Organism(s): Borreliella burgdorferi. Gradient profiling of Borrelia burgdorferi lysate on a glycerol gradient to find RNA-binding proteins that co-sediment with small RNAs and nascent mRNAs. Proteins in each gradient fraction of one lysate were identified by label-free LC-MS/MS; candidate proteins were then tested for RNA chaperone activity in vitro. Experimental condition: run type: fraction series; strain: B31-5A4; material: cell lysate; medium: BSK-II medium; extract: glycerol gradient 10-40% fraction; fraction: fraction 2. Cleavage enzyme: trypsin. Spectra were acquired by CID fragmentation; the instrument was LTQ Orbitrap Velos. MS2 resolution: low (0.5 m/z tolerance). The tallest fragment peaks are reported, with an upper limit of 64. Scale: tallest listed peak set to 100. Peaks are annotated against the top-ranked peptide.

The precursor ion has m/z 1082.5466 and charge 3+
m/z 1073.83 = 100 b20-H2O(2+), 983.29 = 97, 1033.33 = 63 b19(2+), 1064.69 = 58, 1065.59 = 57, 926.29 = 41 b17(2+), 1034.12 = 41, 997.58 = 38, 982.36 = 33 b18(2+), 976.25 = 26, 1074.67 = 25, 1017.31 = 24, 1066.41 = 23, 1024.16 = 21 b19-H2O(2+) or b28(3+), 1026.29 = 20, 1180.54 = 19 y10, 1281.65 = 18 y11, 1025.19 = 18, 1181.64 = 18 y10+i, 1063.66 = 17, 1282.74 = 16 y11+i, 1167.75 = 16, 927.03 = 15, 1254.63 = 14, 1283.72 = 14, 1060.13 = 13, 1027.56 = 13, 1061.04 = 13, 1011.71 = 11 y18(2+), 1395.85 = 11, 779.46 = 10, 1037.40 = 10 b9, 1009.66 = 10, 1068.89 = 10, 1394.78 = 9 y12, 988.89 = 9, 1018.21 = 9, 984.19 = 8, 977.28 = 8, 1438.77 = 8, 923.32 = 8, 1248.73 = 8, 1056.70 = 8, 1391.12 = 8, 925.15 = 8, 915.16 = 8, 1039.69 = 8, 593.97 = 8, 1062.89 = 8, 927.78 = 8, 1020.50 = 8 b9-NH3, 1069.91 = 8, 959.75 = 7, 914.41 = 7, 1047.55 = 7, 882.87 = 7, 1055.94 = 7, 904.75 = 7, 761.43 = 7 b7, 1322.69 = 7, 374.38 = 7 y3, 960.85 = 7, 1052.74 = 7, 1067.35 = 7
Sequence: MKETAEAYLGEKVTEAVITVPAYFNDAQR selected as M+1
Assignment confidence: 0.85
Lower-ranked matches: none in contention
PTMs: none | Bonds covered: 7 of 28 | Protein's organism: Borreliella burgdorferi | Order taken from the database: M1-A7, Y8-L9, G10-E11, K12-V17, V20-D26, A27-R29